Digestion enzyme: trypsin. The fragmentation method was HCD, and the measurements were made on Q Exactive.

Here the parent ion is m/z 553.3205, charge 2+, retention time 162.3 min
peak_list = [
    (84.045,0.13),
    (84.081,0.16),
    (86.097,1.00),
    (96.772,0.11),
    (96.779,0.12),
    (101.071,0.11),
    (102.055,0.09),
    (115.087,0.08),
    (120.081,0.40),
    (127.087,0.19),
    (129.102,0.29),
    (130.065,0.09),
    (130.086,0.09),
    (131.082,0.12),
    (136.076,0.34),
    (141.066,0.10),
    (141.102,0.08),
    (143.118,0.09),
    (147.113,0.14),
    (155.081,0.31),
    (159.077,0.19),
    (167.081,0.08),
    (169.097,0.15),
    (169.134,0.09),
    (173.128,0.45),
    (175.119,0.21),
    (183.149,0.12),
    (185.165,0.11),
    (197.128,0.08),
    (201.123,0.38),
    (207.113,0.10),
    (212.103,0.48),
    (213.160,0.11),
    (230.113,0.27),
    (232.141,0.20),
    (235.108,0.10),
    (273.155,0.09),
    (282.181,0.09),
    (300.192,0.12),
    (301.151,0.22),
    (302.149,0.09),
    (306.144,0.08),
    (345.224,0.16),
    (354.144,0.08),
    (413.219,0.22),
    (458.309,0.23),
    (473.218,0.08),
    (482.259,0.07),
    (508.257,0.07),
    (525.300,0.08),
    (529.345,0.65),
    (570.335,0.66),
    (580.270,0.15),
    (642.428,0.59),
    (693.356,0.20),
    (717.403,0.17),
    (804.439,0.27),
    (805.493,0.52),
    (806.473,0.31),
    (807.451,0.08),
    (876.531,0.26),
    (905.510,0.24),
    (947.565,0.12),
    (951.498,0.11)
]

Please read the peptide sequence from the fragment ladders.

Precursor m/z 553.3205, charge 2+, neutral mass 1104.626 Da.

With water plus a proton (19.018) as the starting point, the y ladder from the C-terminus reads:
y1 175.119: +156.101 = R
y2 232.141: +57.022 = G
y3 345.224: +113.083 = L/I
y4 458.309: +113.085 = L/I
y5 529.345: +71.036 = A
y6 642.428: +113.083 = L/I
y7 805.493: +163.065 = Y
y8 876.531: +71.038 = A
y9 947.565: +71.034 = A
The whole peptide (MH+) lies 158.07 above the last y ion, matching a gap that fits A + S, or G + T (order open)

The b series is read from the N-terminus and starts from a proton (1.007):
b2 159.077: +158.070 = a gap that fits A + S, or G + T (order open)
b3 230.113: +71.036 = A
b4 301.151: +71.038 = A

Partial sequence: {158.070}AAYLALLGR. Each L may be isoleucine.

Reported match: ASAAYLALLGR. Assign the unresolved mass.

158.070 = AS (calculated 158.069)
Whole peptide: calculated 1104.629 Da, measured 1104.626.

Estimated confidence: 0.99
Annotated peaks: Imm-L/I at 86.097, a(2) at 131.082, Imm-Y at 136.076, b(2)-H2O at 141.066, b(2) at 159.077, y(1) at 175.119, internal AY-CO at 207.113, b(3)-H2O at 212.103, b(3) at 230.113, y(2) at 232.141, internal AY at 235.108, a(4) at 273.155, b(4) at 301.151, internal AAY at 306.144, y(3) at 345.224, y(4) at 458.309, y(5) at 529.345, y(6) at 642.428, y(7) at 805.493, y(8) at 876.531, y(9) at 947.565